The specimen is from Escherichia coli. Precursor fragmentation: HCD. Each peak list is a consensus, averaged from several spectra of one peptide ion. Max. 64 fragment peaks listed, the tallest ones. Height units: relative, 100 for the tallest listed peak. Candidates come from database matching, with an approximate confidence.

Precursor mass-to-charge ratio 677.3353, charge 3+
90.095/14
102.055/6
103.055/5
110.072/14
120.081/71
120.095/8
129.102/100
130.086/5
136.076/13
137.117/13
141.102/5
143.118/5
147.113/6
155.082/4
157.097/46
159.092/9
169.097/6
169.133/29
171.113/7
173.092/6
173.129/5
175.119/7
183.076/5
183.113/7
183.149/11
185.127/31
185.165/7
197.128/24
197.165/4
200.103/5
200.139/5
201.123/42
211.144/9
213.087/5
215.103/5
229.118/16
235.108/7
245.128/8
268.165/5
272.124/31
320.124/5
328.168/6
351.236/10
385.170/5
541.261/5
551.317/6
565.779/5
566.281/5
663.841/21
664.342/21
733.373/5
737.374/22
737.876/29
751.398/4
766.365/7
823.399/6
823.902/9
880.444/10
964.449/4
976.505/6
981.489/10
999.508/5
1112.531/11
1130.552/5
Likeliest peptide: GVDLGDFPVMTFAEAER[Label:13C(6)15N(4)]R[Label:13C(6)15N(4)] - secure
Mods: a heavy SILAC label on R17 and a heavy SILAC label on R18
Calculated monoisotopic mass: 2028.9842 Da
Protein match: Aspartate--tRNA ligase (aspS, P21889)
Organism: Escherichia coli
Annotation: 185.127 -> y1 | 351.236 -> y2 | 551.317 -> y4 | 751.398 -> y6 | 999.508 -> y8 | 1130.552 -> y9 | 565.779 -> y9 2+ | 663.841 -> y11 2+ | 737.374 -> y12 2+ | 823.399 -> y14 2+ | 157.097 -> b2 | 272.124 -> b3 | 129.102 -> a2 | 143.118 -> int LG-CO | 169.133 -> int PV-CO | 171.113 -> int LG | 197.128 -> int PV | 201.123 -> int DL-CO | 215.103 -> int VD | 229.118 -> int DL | 245.128 -> int FP | 320.124 -> int GDF | 328.168 -> int PVM | 102.055 -> E immonium | 120.081 -> F immonium | 566.281 -> y9 2+ 13C | 664.342 -> y11 2+ 13C | 737.876 -> y12 2+ 13C | 823.902 -> y14 2+ 13C